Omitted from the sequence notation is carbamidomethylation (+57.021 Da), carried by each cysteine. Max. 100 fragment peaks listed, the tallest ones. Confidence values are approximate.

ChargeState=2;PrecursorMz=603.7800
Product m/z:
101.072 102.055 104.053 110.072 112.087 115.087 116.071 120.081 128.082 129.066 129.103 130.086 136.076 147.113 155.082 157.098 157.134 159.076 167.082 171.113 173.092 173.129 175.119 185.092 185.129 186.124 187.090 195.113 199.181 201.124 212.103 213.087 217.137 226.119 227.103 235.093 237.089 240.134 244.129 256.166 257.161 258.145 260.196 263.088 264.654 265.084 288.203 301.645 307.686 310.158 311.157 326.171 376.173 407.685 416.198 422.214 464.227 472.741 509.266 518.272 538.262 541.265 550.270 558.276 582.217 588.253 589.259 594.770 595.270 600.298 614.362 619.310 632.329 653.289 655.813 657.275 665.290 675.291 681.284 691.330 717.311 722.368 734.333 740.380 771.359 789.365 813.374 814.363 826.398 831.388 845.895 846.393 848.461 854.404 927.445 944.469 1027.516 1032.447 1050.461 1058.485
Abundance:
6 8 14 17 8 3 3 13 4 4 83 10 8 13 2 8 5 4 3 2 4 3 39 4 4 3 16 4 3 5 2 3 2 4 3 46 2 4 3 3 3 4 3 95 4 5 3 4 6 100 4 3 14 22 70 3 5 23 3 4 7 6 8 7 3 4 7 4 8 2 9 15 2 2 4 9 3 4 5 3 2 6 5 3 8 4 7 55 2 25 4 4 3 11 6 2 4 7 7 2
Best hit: MMIPDCQRR
How sure: 0.99
Alternative assignments: none
Monoisotopic mass: 1205.5468 Da; Mass error: -1.1 ppm; Explained intensity: 59%; Species: Homo sapiens; Observed mass: 1205.545 Da; Order not fixed by the main ion series: C6-R8
Annotation: Imm-Q = 101.072, Imm-M = 104.053, Imm-R-NH3 = 112.087, y1 = 175.119, int PD-CO = 185.092, int PD = 213.087, a2 = 235.093, b2 = 263.088, y4-NH3++ = 301.645, y4++ = 310.158, int IPD = 326.171, b3 = 376.173, y6-NH3++ = 407.685, y6++ = 416.198, y7-NH3++ = 464.227, y7++ = 472.741, y8++ = 538.262, b5 = 588.253, p-H2O++ = 594.770, p-NH3++ = 595.270, y4 = 619.310, int PDCQR = 657.275, y5-NH3 = 717.311, y5 = 734.333, y6-H2O = 813.374, y6-NH3 = 814.363, y6 = 831.388, y7-NH3 = 927.445, y7 = 944.469, b8 = 1032.447, y8-NH3 = 1058.485

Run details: This one is from Homo sapiens. The sample: strain: K562; material: cytoplasmic fraction; extract: total protein; method: nanoLC-MS/MS Q Exactive Plus, data-dependent. Cleavage enzyme: trypsin. Peptide fragmentation: HCD.